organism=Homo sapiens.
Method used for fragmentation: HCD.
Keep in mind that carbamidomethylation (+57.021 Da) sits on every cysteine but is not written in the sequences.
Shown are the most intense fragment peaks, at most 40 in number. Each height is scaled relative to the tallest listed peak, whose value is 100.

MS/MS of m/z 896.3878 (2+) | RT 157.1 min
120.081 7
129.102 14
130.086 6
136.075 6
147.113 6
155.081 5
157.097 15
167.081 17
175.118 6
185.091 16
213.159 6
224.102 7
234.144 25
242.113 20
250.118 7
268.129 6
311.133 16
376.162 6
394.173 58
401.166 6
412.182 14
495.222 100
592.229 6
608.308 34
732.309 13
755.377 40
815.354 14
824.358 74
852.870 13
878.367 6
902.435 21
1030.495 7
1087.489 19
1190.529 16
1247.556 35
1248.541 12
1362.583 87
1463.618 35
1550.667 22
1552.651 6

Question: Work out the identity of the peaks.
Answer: 147.11: y1; 234.14: y2; 394.17: y3; 495.22: y4; 608.31: y5; 755.38: y6; 902.44: y7; 1030.50: y8; 1190.53: y9; 1247.56: y10; 1362.58: y11; 1463.62: y12; 732.31: y12^2+; 1550.67: y13; 824.36: y14^2+; 852.87: y15^2+; 242.11: b3; 129.10: y1-18; 130.09: y1-17; 376.16: y3-18; 815.35: y14-18^2+; 224.10: b3-18; 311.13: b4-18; 412.18: b5-18; 155.08: internal GP; 157.10: internal PS-28; 167.08: internal PS-18; 185.09: internal PS; 401.17: internal PSTN[Deamidated]; 120.08: Imm-F

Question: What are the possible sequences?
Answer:
* SGPSTN[Deamidated]GCQFFITCSK: almost certain, 99%

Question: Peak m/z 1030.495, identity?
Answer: The ion y8 accounts for m/z 1030.495: the last 8 residues (QFFITCSK), charge 1+.